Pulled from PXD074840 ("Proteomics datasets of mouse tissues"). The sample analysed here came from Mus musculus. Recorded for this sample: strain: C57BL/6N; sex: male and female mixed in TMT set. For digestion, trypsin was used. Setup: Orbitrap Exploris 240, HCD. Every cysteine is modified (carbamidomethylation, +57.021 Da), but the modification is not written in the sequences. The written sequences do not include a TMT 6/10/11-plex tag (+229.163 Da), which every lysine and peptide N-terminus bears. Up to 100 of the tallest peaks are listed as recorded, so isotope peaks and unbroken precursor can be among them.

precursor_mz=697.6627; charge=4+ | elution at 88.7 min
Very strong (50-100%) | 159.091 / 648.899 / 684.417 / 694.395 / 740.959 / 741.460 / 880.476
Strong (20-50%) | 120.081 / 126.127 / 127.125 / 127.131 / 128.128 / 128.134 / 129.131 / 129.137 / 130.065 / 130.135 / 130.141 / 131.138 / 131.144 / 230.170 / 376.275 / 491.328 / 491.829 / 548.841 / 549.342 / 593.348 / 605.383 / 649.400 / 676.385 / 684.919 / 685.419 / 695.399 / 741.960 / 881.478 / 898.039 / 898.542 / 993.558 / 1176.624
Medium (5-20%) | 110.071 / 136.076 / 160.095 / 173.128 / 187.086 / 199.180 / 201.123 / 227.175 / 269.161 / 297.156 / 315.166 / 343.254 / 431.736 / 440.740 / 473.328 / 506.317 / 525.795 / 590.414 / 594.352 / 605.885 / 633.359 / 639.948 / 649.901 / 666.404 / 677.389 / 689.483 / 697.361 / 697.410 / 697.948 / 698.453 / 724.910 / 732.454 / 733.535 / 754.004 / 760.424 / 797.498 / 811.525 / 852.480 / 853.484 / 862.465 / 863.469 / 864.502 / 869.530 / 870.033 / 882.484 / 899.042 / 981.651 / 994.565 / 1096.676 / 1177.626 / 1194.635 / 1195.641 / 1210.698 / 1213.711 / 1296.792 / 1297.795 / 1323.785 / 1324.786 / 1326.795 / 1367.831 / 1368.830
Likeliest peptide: LYSTWIGGSILASLDTFKK
P(correct): 99%
Close rivals: none in contention
Chemical formula: C123[13C]12H214N25[15N]3O34; Monoisotopic mass: 2786.6191 Da; Explained intensity: 86%; Bonds covered: 16 of 18; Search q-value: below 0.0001; Precursor neutral mass: 2786.622 Da; Order not fixed by the main ion series: G8-S9, T16-F17
Fragment assignments:
* 376.275 = y1
* 733.535 = y2
* 981.651 = y4
* 491.328 = y4++
* 1096.676 = y5
* 548.841 = y5++
* 605.383 = y6++
* 1296.792 = y7
* 648.899 = y7++
* 1367.831 = y8
* 684.417 = y8++
* 740.959 = y9++
* 797.498 = y10++
* 869.530 = y12++
* 898.039 = y13++
* 343.254 = b1
* 506.317 = b2
* 593.348 = b3
* 694.395 = b4
* 880.476 = b5
* 993.558 = b6
* 1194.635 = b9
* 676.385 = b4-H2O
* 862.465 = b5-H2O
* 1176.624 = b9-H2O
* 666.404 = a4
* 852.480 = a5
* 173.128 = int. SI-CO
* 199.180 = int. IL-CO
* 201.123 = int. SI
* 227.175 = int. IL
* 315.166 = int. IGGS
* 120.081 = imm. F
* 136.076 = imm. Y
* 159.091 = imm. W
* 230.170 = intact tag
* 126.127 = tag reporter
* 127.125 = tag reporter
* 127.131 = tag reporter
* 128.128 = tag reporter
* 128.134 = tag reporter
* 129.131 = tag reporter
* 129.137 = tag reporter
* 130.135 = tag reporter
* 130.141 = tag reporter
* 131.138 = tag reporter
* 131.144 = tag reporter
* 160.095 = imm. W M+1
* 491.829 = y4++ M+1
* 549.342 = y5++ M+1
* 594.352 = b3 M+1
* 605.885 = y6++ M+1
* 649.400 = y7++ M+1
* 649.901 = y7++ M+2
* 677.389 = b4-H2O M+1
* 684.919 = y8++ M+1
* 685.419 = y8++ M+2
* 695.399 = b4 M+1
* 741.460 = y9++ M+1
* 741.960 = y9++ M+2
* 853.484 = a5 M+1
* 863.469 = b5-H2O M+1
* 870.033 = y12++ M+1
* 881.478 = b5 M+1
* 882.484 = b5 M+2
* 898.542 = y13++ M+1
* 899.042 = y13++ M+2
* 994.565 = b6 M+1
* 1177.626 = b9-H2O M+1
* 1195.641 = b9 M+1
* 1297.795 = y7 M+1
* 1368.830 = y8 M+1